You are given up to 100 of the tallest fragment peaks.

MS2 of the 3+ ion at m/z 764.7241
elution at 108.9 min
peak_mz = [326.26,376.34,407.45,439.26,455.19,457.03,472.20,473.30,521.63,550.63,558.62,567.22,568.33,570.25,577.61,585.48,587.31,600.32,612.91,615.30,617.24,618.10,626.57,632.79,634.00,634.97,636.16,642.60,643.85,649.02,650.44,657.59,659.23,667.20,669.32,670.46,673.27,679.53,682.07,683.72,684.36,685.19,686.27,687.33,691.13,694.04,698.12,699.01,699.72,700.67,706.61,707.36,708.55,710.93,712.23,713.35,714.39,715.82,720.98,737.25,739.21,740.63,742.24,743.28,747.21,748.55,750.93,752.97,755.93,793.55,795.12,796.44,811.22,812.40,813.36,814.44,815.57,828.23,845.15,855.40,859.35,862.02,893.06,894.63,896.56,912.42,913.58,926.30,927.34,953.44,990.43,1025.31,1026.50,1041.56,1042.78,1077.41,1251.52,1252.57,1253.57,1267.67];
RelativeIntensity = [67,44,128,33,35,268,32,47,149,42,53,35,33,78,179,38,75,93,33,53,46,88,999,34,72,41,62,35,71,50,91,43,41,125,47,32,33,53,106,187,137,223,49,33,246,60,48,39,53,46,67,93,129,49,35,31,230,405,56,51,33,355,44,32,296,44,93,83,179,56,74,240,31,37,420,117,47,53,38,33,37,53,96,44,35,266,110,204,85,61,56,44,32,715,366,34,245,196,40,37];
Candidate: [TMT6plex]-ELLEVVEPEVLQDS[Phospho]LDR [confident]
Monoisotopic mass: 2291.1501 Da
Explained intensity: 47%
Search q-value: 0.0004
Observed mass: 2291.150 Da
Residues the ladder does not order: E1-L3, P8-E9, L11-Q12, D13-R17
Ion assignments:
mz,ion
407.45,b(5)^2+ or y(6)^2+
577.61,y(9)^2+ or y(10)-H3PO4^2+
585.48,b(3)
587.31,y(5)-H3PO4
626.57,y(10)^2+
667.20,y(5)-H2O
683.72,b(10)^2+
685.19,y(5)
686.27,y(5) isotope
691.13,y(11)^2+ or y(12)-H3PO4^2+
714.39,b(4)
740.63,b(11)^2+ or y(12)^2+
813.36,y(6) or b(5)
912.42,b(6)
913.58,b(6) isotope
926.30,y(7)
927.34,y(7) isotope
1041.56,b(7)
1251.52,y(10)
1252.57,y(10) isotope
1267.67,b(9)

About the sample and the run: Origin (species): Homo sapiens. Nuclear/cytosolic fractionation; LysC/trypsin digestion, TMT labelling and pooling, Fe-NTA phosphopeptide enrichment, high-pH reversed-phase fractionation (6 fractions); nanoLC on Accucore150 C18, Orbitrap Fusion Lumos, SPS-MS3 TMT. The sample: strain: HEK293T; material: cells; extract: phosphopeptide enrichment (Fe-NTA); fraction: 3. Proteins were proteolysed with trypsin. Note that the data were acquired on Orbitrap Fusion Lumos with CID fragmentation. MS2 resolution: low (0.5 m/z tolerance).